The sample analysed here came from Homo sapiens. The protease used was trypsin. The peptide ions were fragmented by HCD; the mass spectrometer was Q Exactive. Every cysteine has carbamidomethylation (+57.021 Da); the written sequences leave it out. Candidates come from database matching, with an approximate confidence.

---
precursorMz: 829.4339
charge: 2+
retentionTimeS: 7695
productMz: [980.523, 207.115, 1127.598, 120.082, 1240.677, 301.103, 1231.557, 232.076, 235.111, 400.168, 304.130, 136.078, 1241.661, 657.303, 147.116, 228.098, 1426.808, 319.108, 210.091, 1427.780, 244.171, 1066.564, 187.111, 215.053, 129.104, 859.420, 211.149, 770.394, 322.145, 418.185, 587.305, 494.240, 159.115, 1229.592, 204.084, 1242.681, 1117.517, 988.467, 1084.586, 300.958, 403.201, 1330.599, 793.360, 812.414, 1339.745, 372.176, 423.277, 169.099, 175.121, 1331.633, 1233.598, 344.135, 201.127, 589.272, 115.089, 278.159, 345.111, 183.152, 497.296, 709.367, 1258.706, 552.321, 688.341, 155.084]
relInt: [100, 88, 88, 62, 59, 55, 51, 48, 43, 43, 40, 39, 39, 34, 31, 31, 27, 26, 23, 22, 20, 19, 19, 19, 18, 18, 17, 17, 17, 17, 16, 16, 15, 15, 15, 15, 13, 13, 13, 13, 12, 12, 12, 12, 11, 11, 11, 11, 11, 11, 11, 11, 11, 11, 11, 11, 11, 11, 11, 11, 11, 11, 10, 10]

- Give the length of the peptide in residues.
  14 residues in total.

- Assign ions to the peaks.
  980.523 is y8+; 1127.598 is y9+; 120.082 is Imm-F; 1240.677 is y10+; 301.103 is b3-H2O+; 232.076 is b2+; 400.168 is b4-H2O+; 136.078 is Imm-Y; 657.303 is y5+; 147.116 is y1+; 1426.808 is y12+; 319.108 is b3+; 129.104 is y1-H2O+; 770.394 is y6+; 418.185 is b4+; 494.240 is y4+; 204.084 is a2+; 1339.745 is y11+; 278.159 is y2+

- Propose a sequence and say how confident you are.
  ACSVIFPLIYSEMK
Reliability: 99%
Alternatives: none found